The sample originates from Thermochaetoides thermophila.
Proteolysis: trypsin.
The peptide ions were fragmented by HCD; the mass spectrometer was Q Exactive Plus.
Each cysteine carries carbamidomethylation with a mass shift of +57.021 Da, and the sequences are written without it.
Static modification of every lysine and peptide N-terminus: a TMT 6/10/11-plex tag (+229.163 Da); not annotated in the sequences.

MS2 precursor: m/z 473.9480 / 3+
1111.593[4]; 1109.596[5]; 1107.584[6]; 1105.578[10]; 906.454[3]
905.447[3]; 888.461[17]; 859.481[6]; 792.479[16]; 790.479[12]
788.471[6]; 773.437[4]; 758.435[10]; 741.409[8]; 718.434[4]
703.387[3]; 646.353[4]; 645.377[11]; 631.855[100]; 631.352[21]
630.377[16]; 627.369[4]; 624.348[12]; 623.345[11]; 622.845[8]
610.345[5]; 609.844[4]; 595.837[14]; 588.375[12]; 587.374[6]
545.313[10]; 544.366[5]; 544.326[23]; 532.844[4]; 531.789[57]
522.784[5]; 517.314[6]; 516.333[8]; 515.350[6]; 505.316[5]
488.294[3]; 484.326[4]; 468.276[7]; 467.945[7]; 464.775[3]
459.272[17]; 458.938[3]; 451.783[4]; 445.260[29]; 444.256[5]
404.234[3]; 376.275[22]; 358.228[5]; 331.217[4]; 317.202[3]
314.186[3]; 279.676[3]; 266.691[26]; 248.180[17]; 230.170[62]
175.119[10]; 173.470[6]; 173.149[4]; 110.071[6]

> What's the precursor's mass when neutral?
1418.822 Da [(m/z − 1.00728) × 3].

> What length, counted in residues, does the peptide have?
It contains 8 residues.

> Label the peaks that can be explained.
intact tag 230.170 | y2²⁺ 266.691 | b1 331.217 | y1 376.275 | b2 445.260 | prec-H2O³⁺ 467.945 | prec-NH3³⁺ 468.276 | y6²⁺ 488.294 | y2-NH3 515.350 | a3 516.333 | b7²⁺ 522.784 | b3 544.326 | y7²⁺ 545.313 | b4-H2O 627.369 | y3-NH3 630.377 | b4 645.377 | y4-NH3 758.435 | b5 773.437 | y5-NH3 859.481 | b6 888.461

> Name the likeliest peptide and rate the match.
TNVTQDRK 99%

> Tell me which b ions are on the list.
b1, b2, b3, b4, b5, b6 and b7.